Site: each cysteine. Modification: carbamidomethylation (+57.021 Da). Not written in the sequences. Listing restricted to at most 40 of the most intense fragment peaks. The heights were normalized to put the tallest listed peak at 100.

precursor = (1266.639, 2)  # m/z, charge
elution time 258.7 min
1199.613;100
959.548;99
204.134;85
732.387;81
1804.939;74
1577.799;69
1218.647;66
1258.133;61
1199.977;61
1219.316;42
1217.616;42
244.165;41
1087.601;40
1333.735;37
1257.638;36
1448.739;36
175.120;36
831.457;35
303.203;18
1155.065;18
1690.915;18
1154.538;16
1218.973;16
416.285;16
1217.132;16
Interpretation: GVDDLDLNLEDFVQKVNSDLVGK (very strong)
PTMs: none | Intensity explained: 58% | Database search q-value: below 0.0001 | Protein match: Methionine--tRNA ligase (metG, Q88NV7) | Residues: 365-387 | Precursor neutral mass: 2531.263 Da | Residues whose order the peaks leave open: G1-L7, E10-D11, F12-V13, N17-D19, G22-K23
Peaks accounted for:
m/z 204.134: y2
m/z 303.203: y3
m/z 416.285: y4
m/z 732.387: y7
m/z 831.457: y8
m/z 959.548: y9
m/z 1087.601: y10
m/z 1257.638: p-H2O++
m/z 1258.133: p-NH3++
m/z 1333.735: y12
m/z 1577.799: y14
m/z 1690.915: y15
m/z 1804.939: y16

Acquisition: Sample origin: Pseudomonas putida KT2440. Recorded for this sample: strain: PaW85 (KT2440 isogenic); material: whole cells; genotype: truA deletion; medium: M9 glucose + casamino acids; time: mid-log phase. The protein sample was treated with trypsin for digestion. The measurements were made on LTQ Orbitrap XL.